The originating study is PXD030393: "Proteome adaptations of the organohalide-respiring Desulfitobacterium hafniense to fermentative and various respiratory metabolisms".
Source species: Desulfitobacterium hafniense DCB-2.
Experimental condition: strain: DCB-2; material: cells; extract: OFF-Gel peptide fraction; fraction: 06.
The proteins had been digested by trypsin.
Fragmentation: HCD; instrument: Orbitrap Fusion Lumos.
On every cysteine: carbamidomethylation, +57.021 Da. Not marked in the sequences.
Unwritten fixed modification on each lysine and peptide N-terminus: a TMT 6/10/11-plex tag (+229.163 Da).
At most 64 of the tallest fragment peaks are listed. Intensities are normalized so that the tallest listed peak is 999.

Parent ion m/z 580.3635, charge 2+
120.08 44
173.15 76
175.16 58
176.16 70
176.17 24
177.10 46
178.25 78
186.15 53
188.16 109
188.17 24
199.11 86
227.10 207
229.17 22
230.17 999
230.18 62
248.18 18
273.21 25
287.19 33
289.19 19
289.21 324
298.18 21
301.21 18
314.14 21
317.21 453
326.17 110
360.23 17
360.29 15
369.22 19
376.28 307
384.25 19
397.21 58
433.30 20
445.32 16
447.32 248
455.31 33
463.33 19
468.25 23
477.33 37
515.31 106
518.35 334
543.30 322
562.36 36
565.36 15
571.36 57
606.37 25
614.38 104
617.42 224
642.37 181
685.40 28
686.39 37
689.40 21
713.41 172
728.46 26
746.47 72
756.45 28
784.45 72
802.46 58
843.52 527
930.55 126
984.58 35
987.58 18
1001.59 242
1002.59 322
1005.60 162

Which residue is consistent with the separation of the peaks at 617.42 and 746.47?
A difference of 129.05 is observed; it matches glutamate (E), residue mass 129.04.

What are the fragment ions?
y1 +K at 376.28, y2 +A at 447.32, y3 +A at 518.35, y4 +V at 617.42, y5 +E at 746.47, y6 +P at 843.52, b1 +S at 317.21, b3 +PE at 543.30, b4 +V at 642.37, b5 +A at 713.41, b6 +A at 784.45, y5-H2O at 728.46, a1 at 289.21, a3 at 515.31, a4 at 614.38, a6 at 756.45, parent-H2O^2 at 571.36, int. PE-CO at 199.11, int. PE at 227.10, int. PEV at 326.17, int. PEVA at 397.21, int. PEVAA at 468.25, whole tag at 230.17

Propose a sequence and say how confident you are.
SPEVAAK (99%)

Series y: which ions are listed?
y1, y2, y3, y4, y5 and y6.

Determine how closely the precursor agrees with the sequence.
The calculated m/z equals 580.3580; accordingly, the error equals +9.5 ppm.